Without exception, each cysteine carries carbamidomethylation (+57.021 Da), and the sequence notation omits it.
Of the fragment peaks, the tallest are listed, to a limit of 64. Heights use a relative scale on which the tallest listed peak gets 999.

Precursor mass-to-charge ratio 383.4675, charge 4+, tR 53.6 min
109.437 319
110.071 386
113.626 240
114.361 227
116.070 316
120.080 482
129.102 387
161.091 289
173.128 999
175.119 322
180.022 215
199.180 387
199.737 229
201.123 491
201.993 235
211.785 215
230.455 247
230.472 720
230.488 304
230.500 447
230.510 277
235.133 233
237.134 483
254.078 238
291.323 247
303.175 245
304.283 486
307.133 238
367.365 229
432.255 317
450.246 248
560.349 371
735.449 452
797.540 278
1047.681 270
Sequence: SLLSNLDEVKKER - 90%
Calculated monoisotopic mass: 1529.8413 Da
Precursor error: -0.3 ppm
Bonds covered: 4 of 12
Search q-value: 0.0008
Precursor neutral mass: 1529.841 Da
Peak identities:
109.437 319 ?
110.071 386 ?
113.626 240 ?
114.361 227 ?
116.070 316 ?
120.080 482 ?
129.102 387 ?
161.091 289 ?
173.128 999 a2
175.119 322 y1
180.022 215 ?
199.180 387 ?
199.737 229 ?
201.123 491 b2
201.993 235 ?
211.785 215 ?
230.455 247 ?
230.472 720 ?
230.488 304 ?
230.500 447 ?
230.510 277 ?
235.133 233 ?
237.134 483 ?
254.078 238 ?
291.323 247 ?
303.175 245 ?
304.283 486 ?
307.133 238 ?
367.365 229 ?
432.255 317 y3
450.246 248 ?
560.349 371 y4
735.449 452 ?
797.540 278 ?
1047.681 270 ?

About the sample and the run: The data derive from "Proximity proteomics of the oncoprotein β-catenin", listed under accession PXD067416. organism=Homo sapiens. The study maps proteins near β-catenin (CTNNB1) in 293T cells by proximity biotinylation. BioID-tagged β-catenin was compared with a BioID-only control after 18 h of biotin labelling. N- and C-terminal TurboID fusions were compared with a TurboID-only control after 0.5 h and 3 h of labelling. Experimental condition: strain: HEK293T; material: cells, streptavidin pull-down of biotinylated proteins; treatment: biotin; dose: 500 µM biotin; time: 0.5 h biotin labelling; medium: DMEM with 10% fetal bovine serum. Digested with trypsin. Peptides were fragmented with HCD and the spectra were recorded on LTQ Orbitrap Velos.